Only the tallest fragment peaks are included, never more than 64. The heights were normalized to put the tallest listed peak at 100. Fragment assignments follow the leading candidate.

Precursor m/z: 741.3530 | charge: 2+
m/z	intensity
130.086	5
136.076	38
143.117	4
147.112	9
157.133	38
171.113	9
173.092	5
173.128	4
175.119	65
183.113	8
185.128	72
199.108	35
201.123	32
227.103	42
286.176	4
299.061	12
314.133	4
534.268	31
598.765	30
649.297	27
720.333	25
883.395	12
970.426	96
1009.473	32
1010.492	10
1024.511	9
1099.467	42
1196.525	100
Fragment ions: y_1 +R at 175.119 | y_4 +MLD at 534.268 | y_5 +D at 649.297 | y_6 +A at 720.333 | y_7 +Y at 883.395 | y_8 +S at 970.426 | y_9 +E at 1099.467 | y_10 +P at 1196.525 | y_10++ at 598.765 | b_2 +IA at 185.128 | b_3 +T at 286.176 | a_2 at 157.133 | TP-CO internal at 171.113 | AT internal at 173.092 | TP internal at 199.108 | PE internal at 227.103 | PES internal at 314.133 | Y immonium at 136.076
Matches:
  IATPESYADMLDR	almost certain, 99%
Modified residues: none
Bond coverage: 9 of 12
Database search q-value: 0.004
Precursor neutral mass: 1480.691 Da
Termini: one end was not made by the enzyme
Residues the ladder does not order: I1-A2, M10-D12

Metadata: Digestion of the proteins employed trypsin. The instrument was Q Exactive.